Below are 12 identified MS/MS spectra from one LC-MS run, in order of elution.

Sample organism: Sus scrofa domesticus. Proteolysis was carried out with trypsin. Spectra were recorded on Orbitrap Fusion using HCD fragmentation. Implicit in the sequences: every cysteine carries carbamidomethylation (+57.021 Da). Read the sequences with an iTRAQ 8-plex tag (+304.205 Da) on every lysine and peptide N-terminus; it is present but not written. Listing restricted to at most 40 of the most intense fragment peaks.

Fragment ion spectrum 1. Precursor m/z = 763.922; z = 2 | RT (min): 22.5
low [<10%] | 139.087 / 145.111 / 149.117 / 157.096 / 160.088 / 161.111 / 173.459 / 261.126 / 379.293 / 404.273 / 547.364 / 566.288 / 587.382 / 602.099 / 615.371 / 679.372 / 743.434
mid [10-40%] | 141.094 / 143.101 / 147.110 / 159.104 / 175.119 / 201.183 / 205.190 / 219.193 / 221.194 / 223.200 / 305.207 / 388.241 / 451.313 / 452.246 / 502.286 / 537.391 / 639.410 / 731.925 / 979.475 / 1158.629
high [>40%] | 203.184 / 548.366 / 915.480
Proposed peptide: M(ox)NIQGDPK
Conf.: 99%
Assignments:
  451.313 y1
  452.246 b1
  502.286 b2-CH4SO
  548.366 y2
  566.288 b2
  615.371 b3-CH4SO
  679.372 b3
  731.925 p-CH4SO++
  743.434 b4-CH4SO
  915.480 b6-CH4SO
  979.475 b6

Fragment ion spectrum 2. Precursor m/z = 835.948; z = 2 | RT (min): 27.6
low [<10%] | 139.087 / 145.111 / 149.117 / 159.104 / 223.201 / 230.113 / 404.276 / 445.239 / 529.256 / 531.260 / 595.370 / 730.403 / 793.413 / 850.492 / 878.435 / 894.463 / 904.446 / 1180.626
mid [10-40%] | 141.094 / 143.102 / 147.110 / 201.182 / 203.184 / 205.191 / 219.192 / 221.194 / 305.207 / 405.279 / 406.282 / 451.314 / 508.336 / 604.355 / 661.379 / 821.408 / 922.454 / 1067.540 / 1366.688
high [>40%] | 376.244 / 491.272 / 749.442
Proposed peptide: ADIGCTPGSGK
Conf.: 99%
Assignments:
  376.244 b1
  451.314 y1
  491.272 b2
  508.336 y2
  595.370 y3
  604.355 b3
  661.379 b4
  749.442 y5
  793.413 a5
  821.408 b5
  850.492 y6
  894.463 a6
  904.446 b6-H2O
  922.454 b6
  1067.540 y8
  1180.626 y9

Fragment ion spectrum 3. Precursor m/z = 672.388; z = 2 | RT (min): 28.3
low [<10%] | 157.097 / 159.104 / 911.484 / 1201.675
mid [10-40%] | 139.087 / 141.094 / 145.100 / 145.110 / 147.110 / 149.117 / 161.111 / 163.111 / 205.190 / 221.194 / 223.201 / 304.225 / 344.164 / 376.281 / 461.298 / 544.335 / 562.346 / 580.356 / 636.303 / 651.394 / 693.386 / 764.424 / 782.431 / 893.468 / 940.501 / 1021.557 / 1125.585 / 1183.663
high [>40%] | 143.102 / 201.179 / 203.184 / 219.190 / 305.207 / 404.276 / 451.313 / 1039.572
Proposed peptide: VGTMAEK
Conf.: 99%
Assignments:
  376.281 a1
  404.276 b1
  451.313 y1
  461.298 b2
  544.335 b3-H2O
  562.346 b3
  580.356 y2
  651.394 y3
  693.386 b4
  764.424 b5
  782.431 y4
  893.468 b6
  940.501 y6

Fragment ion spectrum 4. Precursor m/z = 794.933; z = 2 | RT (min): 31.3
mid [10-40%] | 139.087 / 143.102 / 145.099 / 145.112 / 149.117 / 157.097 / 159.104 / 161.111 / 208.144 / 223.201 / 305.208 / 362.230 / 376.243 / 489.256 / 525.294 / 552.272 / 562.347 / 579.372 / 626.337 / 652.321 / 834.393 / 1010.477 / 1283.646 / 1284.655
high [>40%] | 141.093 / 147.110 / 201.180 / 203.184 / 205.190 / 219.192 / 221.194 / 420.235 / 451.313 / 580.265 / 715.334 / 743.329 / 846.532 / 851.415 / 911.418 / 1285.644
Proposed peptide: DCYPAVQK
Conf.: 99%
Assignments:
  305.208 intact tag
  420.235 b1
  451.313 y1
  552.272 a2
  562.347 y2-NH3
  579.372 y2
  580.265 b2
  715.334 a3
  743.329 b3
  846.532 y5
  911.418 b5
  1010.477 b6

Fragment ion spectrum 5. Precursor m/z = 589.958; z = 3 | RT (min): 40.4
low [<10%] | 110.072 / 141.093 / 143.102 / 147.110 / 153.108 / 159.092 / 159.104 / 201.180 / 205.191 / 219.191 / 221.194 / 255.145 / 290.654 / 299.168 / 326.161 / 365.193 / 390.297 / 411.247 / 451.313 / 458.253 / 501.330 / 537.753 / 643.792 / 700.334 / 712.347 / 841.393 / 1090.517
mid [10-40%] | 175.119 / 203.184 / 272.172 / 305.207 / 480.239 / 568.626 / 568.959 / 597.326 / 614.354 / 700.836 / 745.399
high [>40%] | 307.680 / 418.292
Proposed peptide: LM(ox)EDTEDWRPR
Conf.: 99%
Assignments:
  159.092 imm W
  175.119 y1
  255.145 y2-NH3
  272.172 y2
  299.168 y4-NH3++
  307.680 y4++
  365.193 y5++
  411.247 y3-NH3
  480.239 y7++
  537.753 y8++
  568.626 p-CH4SO+++
  568.959 p-CH4SO+++ isotope
  597.326 y4-NH3
  614.354 y4
  712.347 y5-NH3
  745.399 b4-CH4SO
  841.393 y6-NH3
  1090.517 b7-CH4SO

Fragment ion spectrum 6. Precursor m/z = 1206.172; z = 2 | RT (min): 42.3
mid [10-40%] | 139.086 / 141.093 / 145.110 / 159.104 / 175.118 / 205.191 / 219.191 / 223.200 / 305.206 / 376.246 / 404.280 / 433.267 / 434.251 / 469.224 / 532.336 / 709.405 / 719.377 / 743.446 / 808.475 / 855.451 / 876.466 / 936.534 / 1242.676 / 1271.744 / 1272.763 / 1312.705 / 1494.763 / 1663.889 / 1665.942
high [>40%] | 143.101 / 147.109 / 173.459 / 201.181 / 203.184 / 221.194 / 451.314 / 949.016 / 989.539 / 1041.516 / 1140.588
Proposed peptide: AGVGEHADVPGPVIVEEK
Conf.: 99%
Assignments:
  376.246 b1
  433.267 b2
  451.314 y1
  532.336 b3
  709.405 y3
  808.475 y4
  855.451 b6
  1041.516 b8
  1140.588 b9
  1271.744 y9

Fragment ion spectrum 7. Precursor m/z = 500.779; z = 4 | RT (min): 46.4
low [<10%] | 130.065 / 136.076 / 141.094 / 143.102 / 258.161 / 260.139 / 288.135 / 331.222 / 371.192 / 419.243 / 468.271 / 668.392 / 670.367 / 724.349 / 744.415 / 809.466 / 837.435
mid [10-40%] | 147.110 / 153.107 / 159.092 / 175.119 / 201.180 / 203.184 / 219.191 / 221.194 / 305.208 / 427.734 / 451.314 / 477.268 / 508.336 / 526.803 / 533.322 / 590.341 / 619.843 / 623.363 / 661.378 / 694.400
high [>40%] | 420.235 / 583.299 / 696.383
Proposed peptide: DLGATWVVLGHSERR
Conf.: 99%
Assignments:
  159.092 imm W
  175.119 y1
  260.139 internal-TW-CO
  288.135 internal-TW
  331.222 y2
  371.192 y6++
  427.734 y7++
  477.268 y8++
  526.803 y9++
  533.322 b2
  590.341 b3
  619.843 y10++
  661.378 b4
  670.367 y11++
  724.349 y6-NH3
  744.415 b5-H2O
  837.435 y7-NH3

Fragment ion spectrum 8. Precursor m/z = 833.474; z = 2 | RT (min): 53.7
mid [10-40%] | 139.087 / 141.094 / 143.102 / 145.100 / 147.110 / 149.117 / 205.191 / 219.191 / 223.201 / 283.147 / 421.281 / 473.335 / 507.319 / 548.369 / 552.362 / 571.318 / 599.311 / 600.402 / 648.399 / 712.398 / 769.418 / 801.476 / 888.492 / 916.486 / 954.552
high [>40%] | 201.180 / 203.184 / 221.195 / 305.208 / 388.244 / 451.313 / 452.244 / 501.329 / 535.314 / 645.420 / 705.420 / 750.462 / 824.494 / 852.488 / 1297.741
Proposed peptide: M(ox)FLGFPTTK
Conf.: 99%
Assignments:
  451.313 y1
  452.244 b1
  535.314 b2-CH4SO
  552.362 y2
  571.318 a2
  599.311 b2
  648.399 b3-CH4SO
  705.420 b4-CH4SO
  712.398 b3
  750.462 y4
  769.418 b4
  801.476 p-CH4SO++
  852.488 b5-CH4SO
  888.492 a5
  916.486 b5
  954.552 y6

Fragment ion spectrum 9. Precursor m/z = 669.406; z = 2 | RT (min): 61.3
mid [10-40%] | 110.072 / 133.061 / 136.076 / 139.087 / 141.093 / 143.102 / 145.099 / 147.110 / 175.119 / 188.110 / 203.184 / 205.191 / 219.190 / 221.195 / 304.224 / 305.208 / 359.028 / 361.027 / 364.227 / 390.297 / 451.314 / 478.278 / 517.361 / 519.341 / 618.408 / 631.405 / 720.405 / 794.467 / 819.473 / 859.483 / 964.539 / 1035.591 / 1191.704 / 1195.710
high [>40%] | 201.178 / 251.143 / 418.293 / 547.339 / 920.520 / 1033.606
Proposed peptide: LTVIEVGFR
Conf.: 99%
Assignments:
  175.119 y1
  418.293 b1
  478.278 y4
  519.341 b2
  618.408 b3
  720.405 y6
  819.473 y7
  920.520 y8

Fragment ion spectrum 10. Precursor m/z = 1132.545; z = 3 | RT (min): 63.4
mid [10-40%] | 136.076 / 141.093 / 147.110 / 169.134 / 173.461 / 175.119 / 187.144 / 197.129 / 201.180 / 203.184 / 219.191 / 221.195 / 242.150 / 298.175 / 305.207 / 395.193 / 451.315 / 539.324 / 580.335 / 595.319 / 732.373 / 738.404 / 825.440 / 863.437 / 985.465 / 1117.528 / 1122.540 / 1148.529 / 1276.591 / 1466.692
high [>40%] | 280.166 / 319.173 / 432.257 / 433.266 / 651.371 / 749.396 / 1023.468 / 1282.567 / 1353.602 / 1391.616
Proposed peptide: QFASSCYQDPVTLQLACVCNPGYIGSR
Conf.: 99%
Assignments:
  136.076 imm Y
  169.134 internal-PV-CO
  175.119 y1
  197.129 internal-PV
  242.150 internal-LQ
  280.166 internal-PVT-H2O
  298.175 internal-PVT
  319.173 y3
  432.257 y4
  433.266 b1
  580.335 b2
  595.319 y5
  651.371 b3
  732.373 y7-NH3
  738.404 b4
  749.396 y7
  825.440 b5
  863.437 y8
  985.465 b6
  1023.468 y9
  1122.540 y10
  1148.529 b7
  1276.591 b8
  1282.567 y11
  1353.602 y12
  1391.616 b9
  1466.692 y13

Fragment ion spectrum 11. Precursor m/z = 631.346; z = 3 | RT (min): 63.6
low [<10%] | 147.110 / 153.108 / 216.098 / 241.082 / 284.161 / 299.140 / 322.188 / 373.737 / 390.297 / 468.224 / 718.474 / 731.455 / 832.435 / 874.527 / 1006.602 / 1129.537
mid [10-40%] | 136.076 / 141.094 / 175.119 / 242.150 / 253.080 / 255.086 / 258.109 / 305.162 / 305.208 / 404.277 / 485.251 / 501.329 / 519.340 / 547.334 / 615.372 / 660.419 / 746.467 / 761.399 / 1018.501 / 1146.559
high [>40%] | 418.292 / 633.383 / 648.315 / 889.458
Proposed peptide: ITNLQEGAIYYFR
Conf.: 99%
Assignments:
  136.076 imm Y
  175.119 y1
  216.098 internal-TN
  242.150 internal-LQ
  258.109 internal-QE
  305.162 y2-NH3
  322.188 y2
  468.224 y3-NH3
  485.251 y3
  501.329 b2-H2O
  519.340 b2
  615.372 b3-H2O
  633.383 b3
  648.315 y4
  718.474 a4
  746.467 b4
  761.399 y5
  832.435 y6
  874.527 b5
  889.458 y7
  1018.501 y8
  1129.537 y9-NH3
  1146.559 y9

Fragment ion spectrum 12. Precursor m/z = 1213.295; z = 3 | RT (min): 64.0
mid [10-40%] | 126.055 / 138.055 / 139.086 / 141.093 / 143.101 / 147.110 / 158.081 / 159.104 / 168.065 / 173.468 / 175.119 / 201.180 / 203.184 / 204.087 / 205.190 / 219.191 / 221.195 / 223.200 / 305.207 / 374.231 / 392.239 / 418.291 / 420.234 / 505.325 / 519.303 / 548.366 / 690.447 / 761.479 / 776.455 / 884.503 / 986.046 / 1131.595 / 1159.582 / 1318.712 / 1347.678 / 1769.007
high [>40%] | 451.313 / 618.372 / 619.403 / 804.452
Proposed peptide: DVVWPTETDVSLAENM(ox)VLPTETEAAPAK
Conf.: 90%
Assignments:
  392.239 a1
  420.234 b1
  451.313 y1
  505.325 y2-NH3
  519.303 b2
  618.372 b3
  619.403 y3
  690.447 y4
  761.479 y5
  776.455 a4
  804.452 b4
  1131.595 b7
  1318.712 y10
  1347.678 b9